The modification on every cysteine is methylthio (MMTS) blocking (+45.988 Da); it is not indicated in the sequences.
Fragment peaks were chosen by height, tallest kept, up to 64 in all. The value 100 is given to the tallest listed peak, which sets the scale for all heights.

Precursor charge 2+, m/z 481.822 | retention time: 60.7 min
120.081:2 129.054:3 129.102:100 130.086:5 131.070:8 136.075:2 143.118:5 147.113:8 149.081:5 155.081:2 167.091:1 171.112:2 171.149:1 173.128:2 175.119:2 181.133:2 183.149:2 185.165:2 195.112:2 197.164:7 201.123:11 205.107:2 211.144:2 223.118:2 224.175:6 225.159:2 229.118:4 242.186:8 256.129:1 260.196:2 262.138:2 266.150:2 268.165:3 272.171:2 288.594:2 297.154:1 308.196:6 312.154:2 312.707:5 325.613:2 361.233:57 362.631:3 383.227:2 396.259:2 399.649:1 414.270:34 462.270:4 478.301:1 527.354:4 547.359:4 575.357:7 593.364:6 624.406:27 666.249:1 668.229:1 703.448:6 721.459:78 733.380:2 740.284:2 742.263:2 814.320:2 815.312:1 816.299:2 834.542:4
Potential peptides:
1. KLPPLPGLK: 0.99
Monoisotopic mass: 961.6324 Da | Bonds covered: 7 of 8 | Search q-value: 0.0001 | Neutral mass: 961.629 Da
Assigned peaks: 129.102 (y1-H2O); 721.459 (y7); 361.233 (y7²⁺); 414.270 (y4); 624.406 (y6); 242.186 (b2); 147.113 (y1); 575.357 (int. PPLPGL); 308.196 (int. LPP); 224.175 (b2-H2O); 703.448 (b7); 312.707 (y6²⁺); 143.118 (int. GL-CO); 130.086 (y1-NH3); 834.542 (y8); 527.354 (y5); 462.270 (int. PPLPG); 268.165 (int. LPG); 211.144 (int. LP); 183.149 (int. LP-CO); 171.112 (int. GL); 195.112 (int. PP); 260.196 (y2); 225.159 (b2-NH3); 396.259 (y4-H2O); 155.081 (int. PG); 478.301 (int. PLPGL)

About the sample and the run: The sample analysed here came from Marchantia polymorpha. Enzyme used for proteolysis: trypsin. The instrument in this experiment was Orbitrap Exploris 480; ions were fragmented by HCD.